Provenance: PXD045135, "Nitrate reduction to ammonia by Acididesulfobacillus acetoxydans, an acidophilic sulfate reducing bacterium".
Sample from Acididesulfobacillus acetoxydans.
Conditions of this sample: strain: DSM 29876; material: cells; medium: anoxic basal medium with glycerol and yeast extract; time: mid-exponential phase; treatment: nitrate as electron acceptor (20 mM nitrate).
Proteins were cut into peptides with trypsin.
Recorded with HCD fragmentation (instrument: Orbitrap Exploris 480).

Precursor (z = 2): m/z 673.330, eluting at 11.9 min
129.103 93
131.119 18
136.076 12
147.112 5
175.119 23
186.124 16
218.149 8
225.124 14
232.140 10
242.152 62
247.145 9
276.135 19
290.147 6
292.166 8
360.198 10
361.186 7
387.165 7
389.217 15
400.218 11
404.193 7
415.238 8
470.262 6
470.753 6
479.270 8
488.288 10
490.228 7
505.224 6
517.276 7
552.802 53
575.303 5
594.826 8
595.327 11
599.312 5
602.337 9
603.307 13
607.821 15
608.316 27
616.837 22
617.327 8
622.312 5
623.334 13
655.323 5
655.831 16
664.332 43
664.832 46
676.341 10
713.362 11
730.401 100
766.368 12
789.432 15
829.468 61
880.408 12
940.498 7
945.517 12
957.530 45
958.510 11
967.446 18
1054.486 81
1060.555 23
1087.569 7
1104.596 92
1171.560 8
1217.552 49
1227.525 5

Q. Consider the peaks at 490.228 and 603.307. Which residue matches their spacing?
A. The difference is 113.079, which corresponds to leucine or isoleucine (L/I), residue mass 113.084.

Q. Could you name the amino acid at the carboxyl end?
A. R = arginine.

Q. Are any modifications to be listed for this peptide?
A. The answer is no.

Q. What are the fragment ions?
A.
y1 +R	175.119
y2 +G	232.140
y3 +E	361.186
y4 +E	490.228
y5 +L	603.307
y6 +Y	766.368
y7 +N	880.408
y8 +S	967.446
y9 +S	1054.486
y10 +Y	1217.552
b2 +KY	292.166
immonium Y	136.076

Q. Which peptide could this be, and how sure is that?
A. KYSSNYLEEGR [99%]
Probably co-isolated: IQFQVGANKGQR (2+), giving b2 242.152, y3 360.198, b3 389.217, b4 517.276, y5 602.337, y7 730.401, y8 829.468, y9 957.530, y10 1104.596